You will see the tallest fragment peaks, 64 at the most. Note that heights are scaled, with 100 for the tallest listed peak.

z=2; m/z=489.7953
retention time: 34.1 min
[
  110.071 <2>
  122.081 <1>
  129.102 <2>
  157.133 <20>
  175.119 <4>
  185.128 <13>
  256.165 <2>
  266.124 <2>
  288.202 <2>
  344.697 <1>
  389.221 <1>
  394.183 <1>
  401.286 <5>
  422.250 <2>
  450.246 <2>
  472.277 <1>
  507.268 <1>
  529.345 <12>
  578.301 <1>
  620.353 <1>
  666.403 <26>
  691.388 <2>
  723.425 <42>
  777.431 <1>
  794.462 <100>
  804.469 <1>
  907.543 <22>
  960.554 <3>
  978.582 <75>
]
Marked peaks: 110.071 imm H, 157.133 a2, 175.119 y1, 185.128 b2, 256.165 b3, 266.124 internal-HQ, 288.202 y2, 389.221 y7-NH3++, 394.183 internal-AGHQ, 401.286 y3, 422.250 a5, 450.246 b5, 529.345 y4, 578.301 b6, 666.403 y5, 691.388 b7, 723.425 y6, 777.431 y7-NH3, 794.462 y7, 804.469 b8, 907.543 y8, 978.582 p
Assignment: ALAGHQLIR
Probability: 99%
Mods: none
Chemical formula: C43H75N15O11
Precursor error: -1.0 ppm
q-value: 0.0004
Taxon: Homo sapiens
Order taken from the database: none

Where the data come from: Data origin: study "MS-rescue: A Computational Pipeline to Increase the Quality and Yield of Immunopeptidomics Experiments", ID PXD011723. The biological material was derived from Homo sapiens. Conditions of this sample: strain: Jurkat; material: cells; health: T-cell acute lymphoblastic leukemia; treatment: lysis with sodium deoxycholate; dose: 0.25% (w/v); extract: HLA class I immunoprecipitation (W6/32); fraction: pooled even fractions. Data were acquired on peptides that had not been treated with a protease. Instrument for these spectra: Orbitrap Fusion Lumos.